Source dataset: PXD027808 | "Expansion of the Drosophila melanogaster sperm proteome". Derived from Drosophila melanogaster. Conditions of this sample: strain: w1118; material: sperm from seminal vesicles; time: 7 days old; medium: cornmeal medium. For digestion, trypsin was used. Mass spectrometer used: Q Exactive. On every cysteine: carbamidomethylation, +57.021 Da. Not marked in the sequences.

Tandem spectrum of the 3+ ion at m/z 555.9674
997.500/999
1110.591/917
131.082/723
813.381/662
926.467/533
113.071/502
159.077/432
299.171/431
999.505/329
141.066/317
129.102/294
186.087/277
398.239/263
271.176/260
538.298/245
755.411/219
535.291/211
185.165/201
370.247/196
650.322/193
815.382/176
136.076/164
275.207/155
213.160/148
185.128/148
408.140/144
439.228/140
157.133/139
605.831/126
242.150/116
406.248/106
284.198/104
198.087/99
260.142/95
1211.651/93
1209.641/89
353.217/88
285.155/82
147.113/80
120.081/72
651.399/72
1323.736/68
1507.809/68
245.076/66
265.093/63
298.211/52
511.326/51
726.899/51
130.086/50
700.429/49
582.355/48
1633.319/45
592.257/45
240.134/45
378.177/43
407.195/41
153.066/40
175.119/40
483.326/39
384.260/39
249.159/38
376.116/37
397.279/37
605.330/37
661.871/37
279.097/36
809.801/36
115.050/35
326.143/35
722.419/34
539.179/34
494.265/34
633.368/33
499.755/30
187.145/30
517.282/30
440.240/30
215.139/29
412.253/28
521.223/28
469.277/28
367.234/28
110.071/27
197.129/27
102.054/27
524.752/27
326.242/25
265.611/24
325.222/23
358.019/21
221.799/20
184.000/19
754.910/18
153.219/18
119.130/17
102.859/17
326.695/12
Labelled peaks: immonium E (102.054); int GG (115.050); y1-H2O (129.102); y1-NH3 (130.086); a2 (131.082); immonium Y (136.076); b2-H2O (141.066); y1 (147.113); int AL-CO (157.133); b2 (159.077); int AL (185.128); int LV-CO (185.165); int GGA (186.087); b3-H2O (198.087); int LV (213.160); int GAL (242.150); int DE (245.076); int MK (260.142); y2 (275.207); int YD (279.097); int ALV (284.198); int LAL (298.211); int GGAL (299.171); b5-H2O (326.143); int LVL (326.242); int DEM (376.116); int ALVL (397.279); y3 (406.248); y6++ (407.195); int YDE (408.140); b6-H2O (439.228); y4-H2O (517.282); int LYDE (521.223); y4 (535.291); b7-H2O (538.298); int YDEM (539.179); y10++ (605.330); y5 (650.322); y11++ (661.871); b9-H2O (722.419); y6 (813.381); y7 (926.467); y8 (997.500); y9 (1110.591); y10 (1209.641); y14 (1507.809)
Leading candidate: GTGGALVLALYDEMKK
Reliability: near certain, 99%
Mods: none
Precursor mass error: -0.2 ppm
Intensity explained: 70%
Bond coverage: 12 of 15
From protein: ADP/ATP translocase (Ant2, O62526)
Observed mass: 1664.880 Da
Order taken from the database: G1-T2, G3-A5